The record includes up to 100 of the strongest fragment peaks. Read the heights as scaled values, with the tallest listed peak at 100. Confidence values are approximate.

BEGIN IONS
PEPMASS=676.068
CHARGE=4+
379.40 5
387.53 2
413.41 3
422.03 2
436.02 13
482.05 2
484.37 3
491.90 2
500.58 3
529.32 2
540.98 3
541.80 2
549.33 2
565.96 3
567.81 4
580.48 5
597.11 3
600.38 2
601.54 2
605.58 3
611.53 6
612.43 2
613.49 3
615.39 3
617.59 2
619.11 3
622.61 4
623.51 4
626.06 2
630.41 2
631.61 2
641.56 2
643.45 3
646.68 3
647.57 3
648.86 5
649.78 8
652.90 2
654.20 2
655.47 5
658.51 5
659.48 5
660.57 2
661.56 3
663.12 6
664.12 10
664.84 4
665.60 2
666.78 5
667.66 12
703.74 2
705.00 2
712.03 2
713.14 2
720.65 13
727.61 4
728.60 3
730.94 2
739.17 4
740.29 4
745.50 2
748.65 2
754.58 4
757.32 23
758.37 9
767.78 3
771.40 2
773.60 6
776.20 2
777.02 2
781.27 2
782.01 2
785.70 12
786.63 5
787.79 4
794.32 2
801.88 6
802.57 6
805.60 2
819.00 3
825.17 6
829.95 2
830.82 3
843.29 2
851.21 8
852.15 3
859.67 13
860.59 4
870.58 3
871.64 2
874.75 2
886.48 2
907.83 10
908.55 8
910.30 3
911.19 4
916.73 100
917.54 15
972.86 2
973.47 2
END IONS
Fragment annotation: 908.55 [y7], 720.65 [y12²⁺], 859.67 [y14²⁺], 916.73 [y15²⁺], 757.32 [b6], 436.02 [b7²⁺], 907.83 [y15-H2O²⁺ or y15-NH3²⁺], 758.37 [b6 13C]
Likeliest peptide: HFDENNINDYVDGFLFEQTQKK
Certainty: 99%
Runners-up: none in contention
Modifications: none
Elemental formula: C121H173N31O40
Calculated mass: 2700.2456 Da
Bonds covered: 5 of 21
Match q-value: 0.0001
Order not fixed by the main ion series: H1-N6, D9-Y10, V11-L15, F16-K22

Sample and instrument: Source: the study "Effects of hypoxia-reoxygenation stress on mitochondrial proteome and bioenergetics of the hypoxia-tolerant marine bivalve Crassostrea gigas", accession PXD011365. organism=Magallana gigas. Conditions of this sample: material: gill mitochondria; extract: phosphoprotein-enriched mitochondrial proteins. The peptides come from proteins digested with trypsin. Fragment tolerance: 0.5 m/z.